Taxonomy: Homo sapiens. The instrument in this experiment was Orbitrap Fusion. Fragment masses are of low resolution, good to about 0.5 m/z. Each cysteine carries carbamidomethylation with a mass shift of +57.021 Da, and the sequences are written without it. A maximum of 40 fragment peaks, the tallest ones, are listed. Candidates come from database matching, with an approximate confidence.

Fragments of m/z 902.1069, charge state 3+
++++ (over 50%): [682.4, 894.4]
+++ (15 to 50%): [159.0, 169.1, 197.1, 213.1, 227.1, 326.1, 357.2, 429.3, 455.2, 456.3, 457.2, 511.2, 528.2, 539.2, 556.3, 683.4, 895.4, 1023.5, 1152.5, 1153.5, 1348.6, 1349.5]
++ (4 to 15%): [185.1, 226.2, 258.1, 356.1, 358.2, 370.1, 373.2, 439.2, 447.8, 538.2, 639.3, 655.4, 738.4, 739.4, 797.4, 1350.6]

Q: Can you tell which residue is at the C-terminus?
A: Residue: lysine (K).

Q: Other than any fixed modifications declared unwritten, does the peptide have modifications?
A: Yes. Reportable: a heavy SILAC label on K24.

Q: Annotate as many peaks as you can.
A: y2 +AK(+8.01) at 226.2 | y3 +M at 357.2 | y4 +V at 456.3 | y6 +PE at 682.4 | y7 +D at 797.4 | y8 +P at 894.4 | y8++ at 447.8 | y9 +E at 1023.5 | y10 +E at 1152.5 | y12 +PV at 1348.6 | b5 at 556.3 | b6 +V at 655.4 | b5-H2O at 538.2 | b5-NH3 at 539.2 | b7-H2O at 738.4 | a2 at 258.1 | a4 at 429.3 | b4-H2O or y4-NH3 at 439.2 | immonium W at 159.0 | y6 isotope at 683.4 | y8 isotope at 895.4 | y10 isotope at 1153.5 | y12 isotope at 1349.5

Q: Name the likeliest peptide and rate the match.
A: VWGNVVTVEWADPVEEPDPEVMAK(+8.01)
Reliability: confident
Lower-ranked matches: nothing close